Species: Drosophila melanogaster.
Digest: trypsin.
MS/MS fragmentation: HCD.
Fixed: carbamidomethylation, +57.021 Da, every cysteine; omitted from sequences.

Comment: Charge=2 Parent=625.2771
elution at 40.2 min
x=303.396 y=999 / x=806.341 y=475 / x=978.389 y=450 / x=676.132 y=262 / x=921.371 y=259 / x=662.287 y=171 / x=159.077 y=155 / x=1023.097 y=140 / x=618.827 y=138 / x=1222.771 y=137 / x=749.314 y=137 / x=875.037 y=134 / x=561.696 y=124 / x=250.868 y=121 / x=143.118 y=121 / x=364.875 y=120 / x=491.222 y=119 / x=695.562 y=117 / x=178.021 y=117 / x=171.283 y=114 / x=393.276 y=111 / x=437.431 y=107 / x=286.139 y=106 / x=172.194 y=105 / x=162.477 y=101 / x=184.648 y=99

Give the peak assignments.
  491.22 y5
  662.29 y7 +GN
  749.31 y8 +S
  806.34 y9 +G
  921.37 y10 +D
  978.39 y11 +G
  159.08 b2 +TG
  286.14 int LGD

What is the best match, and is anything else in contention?
#1 TGLGDGSGNGSGDR [0.99]

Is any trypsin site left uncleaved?
None.

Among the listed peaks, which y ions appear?
y5, y7, y8, y9, y10 and y11.

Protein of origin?
Farmer, isoform H (frm, B7Z0B9), residues 331 to 344.